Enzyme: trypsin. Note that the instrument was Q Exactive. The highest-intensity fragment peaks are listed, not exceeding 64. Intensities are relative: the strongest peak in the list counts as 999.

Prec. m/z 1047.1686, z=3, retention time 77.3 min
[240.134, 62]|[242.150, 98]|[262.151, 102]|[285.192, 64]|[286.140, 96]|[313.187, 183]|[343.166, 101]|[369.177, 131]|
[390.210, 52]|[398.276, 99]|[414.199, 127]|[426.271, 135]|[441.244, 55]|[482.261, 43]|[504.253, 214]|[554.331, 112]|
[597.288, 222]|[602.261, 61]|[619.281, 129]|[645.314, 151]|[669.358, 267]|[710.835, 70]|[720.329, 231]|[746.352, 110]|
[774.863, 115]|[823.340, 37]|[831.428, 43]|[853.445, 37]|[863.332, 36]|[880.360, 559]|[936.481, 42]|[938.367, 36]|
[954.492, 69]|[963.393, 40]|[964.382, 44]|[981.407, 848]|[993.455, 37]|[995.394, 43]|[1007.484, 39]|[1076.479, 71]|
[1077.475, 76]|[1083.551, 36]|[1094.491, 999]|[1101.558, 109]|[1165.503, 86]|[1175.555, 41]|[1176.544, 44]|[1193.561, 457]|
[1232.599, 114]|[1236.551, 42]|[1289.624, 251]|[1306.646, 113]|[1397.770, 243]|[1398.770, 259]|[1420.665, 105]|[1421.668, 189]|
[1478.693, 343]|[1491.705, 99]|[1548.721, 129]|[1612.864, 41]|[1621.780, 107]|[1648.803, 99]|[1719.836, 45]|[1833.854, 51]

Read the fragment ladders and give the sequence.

The precursor m/z of 1047.1686 at charge 3+ translates to a neutral mass of 3138.484 Da.

y ions: C-terminus first, starting mass water plus a proton (19.018):
y2 262.151: +243.133 = possibly D + K, or R + S
y3 390.210: +128.059 = Q
y4 504.253: +114.043 = N
y5 619.281: +115.028 = D
y6 720.329: +101.048 = T
y7 880.360: +160.031 = C(+57.02)
y8 981.407: +101.047 = T
y9 1094.491: +113.084 = L/I
y10 1193.561: +99.070 = V
y11 1306.646: +113.085 = L/I
y12 1421.668: +115.022 = D
y13 1478.693: +57.025 = G
y15 1648.803: +170.110 = possibly A + V, or G + L/I
y16 1719.836: +71.033 = A
Delta (MH+ - last y): 1419.66 = residues left unassigned

Beginning at a proton (1.007), read the b ions from the N-terminus:
b? 242.150: +241.143 = possibly L/I + Q
b? 313.187: +71.037 = A
b? 426.271: +113.084 = L/I
b? 554.331: +128.060 = possibly Q, or A + G
b? 669.358: +115.027 = D
b? 853.445: +184.087 = possibly P + S
b? 954.492: +101.047 = T
b? 1101.558: +147.066 = F
b? 1232.599: +131.041 = M
b? 1289.624: +57.025 = G
b? 1420.665: +131.041 = M
b? 1491.705: +71.040 = A
b? 1548.721: +57.016 = G
b? 1833.854: +285.133 = possibly E + R, or V + W

Given the precursor mass, the b ion at 1548.721 and the y ion at 1478.693 break bonds that are 113.08 apart: L/I

Sequence with mass gaps: <241.143>AL<128.060>D<184.087>TFMGMAGLGDLVLTC[Carbamidomethyl]TDNQ<243.133>. Mass does not tell L from I, so L stands for either.

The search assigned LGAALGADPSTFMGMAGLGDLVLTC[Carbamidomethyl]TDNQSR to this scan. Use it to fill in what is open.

Gap 241.143 -> LGA (241.143)
Gap 128.060 -> GA (128.059)
Gap 184.087 -> PS (184.085)
Gap 243.133 -> SR (243.133)
Total: 3138.478 Da calculated, 3138.484 Da from the precursor.

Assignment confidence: 99%
Interpreted peaks: 242.150: b3 | 262.151: y2 | 285.192: a4 | 286.140: PST internal | 313.187: b4 | 343.166: GLGD internal | 390.210: y3 | 398.276: a5 | 426.271: b5 | 504.253: y4 | 554.331: b7 | 597.288: y10(2+) | 619.281: y5 | 645.314: y11-NH3(2+) | 669.358: b8 | 720.329: y6 | 853.445: b10 | 863.332: y7-NH3 | 880.360: y7 | 936.481: b11-H2O | 954.492: b11 | 963.393: y8-H2O | 964.382: y8-NH3 | 981.407: y8 | 1076.479: y9-H2O | 1077.475: y9-NH3 | 1083.551: b12-H2O | 1094.491: y9 | 1101.558: b12 | 1175.555: y10-H2O | 1176.544: y10-NH3 | 1193.561: y10 | 1232.599: b13 | 1289.624: b14 | 1306.646: y11 | 1420.665: b15 | 1421.668: y12 | 1478.693: y13 | 1491.705: b16 | 1548.721: b17 | 1648.803: y15 | 1719.836: y16 | 1833.854: b20